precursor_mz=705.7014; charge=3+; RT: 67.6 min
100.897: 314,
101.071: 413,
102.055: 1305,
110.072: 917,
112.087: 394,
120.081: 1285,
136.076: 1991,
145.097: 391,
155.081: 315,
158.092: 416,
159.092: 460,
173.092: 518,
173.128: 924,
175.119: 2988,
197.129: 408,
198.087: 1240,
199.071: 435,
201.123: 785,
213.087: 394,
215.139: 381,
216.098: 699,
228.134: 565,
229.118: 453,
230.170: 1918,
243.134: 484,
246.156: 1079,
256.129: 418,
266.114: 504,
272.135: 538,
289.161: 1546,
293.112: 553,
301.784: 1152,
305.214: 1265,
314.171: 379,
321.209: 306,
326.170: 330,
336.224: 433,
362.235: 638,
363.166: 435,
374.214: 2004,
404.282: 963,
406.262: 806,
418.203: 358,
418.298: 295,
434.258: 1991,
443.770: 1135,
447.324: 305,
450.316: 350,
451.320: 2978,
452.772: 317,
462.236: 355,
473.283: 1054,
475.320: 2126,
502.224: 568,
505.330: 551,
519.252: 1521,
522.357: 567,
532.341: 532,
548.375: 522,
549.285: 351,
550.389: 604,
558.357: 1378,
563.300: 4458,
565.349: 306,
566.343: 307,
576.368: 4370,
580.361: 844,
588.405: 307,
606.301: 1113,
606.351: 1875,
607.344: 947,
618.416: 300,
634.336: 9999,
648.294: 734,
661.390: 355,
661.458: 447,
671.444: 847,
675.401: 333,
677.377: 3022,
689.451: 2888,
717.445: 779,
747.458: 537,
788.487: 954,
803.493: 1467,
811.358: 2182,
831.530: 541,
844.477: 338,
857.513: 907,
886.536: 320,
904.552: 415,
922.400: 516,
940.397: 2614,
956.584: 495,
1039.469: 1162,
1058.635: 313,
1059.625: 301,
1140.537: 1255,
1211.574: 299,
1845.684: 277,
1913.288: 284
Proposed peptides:
1. [TMTpro]-GITINTATVEYETENR | high, 99%
PTMs: a TMTpro tag on the N-terminus
Chemical formula: C84[13C]7H148N22[15N]2O33
Calculated monoisotopic mass: 2114.0816 Da
Backbone bonds with an ion: 13 of 15
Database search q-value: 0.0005
Stretches of unproven order: T6-T8
Assignments: 576.368 [b3], 175.119 [y1], 689.451 [b4], 940.397 [y7], 811.358 [y6], 475.320 [b2], 136.076 [imm(Y)], 289.161 [y2], 519.252 [y4], 803.493 [b5], 558.357 [b3-H2O], 102.055 [imm(E)], 305.214 [tag ion], 1039.469 [y8], 671.444 [b4-H2O], 648.294 [y5], 362.235 [b1], 502.224 [y4-NH3], 272.135 [y2-NH3], 548.375 [a3], 661.458 [a4], 158.092 [y1-NH3], 112.087 [imm(R-NH3)], 418.203 [y3], 886.536 [b6-H2O], 447.324 [a2]

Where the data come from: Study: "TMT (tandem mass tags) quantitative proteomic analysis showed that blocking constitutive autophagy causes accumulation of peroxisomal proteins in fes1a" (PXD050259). The analysed material came from Arabidopsis thaliana. Experimental condition: material: seedlings; medium: MS solid medium. The digestion used trypsin. Spectra from Q Exactive HF, fragmentation method HCD.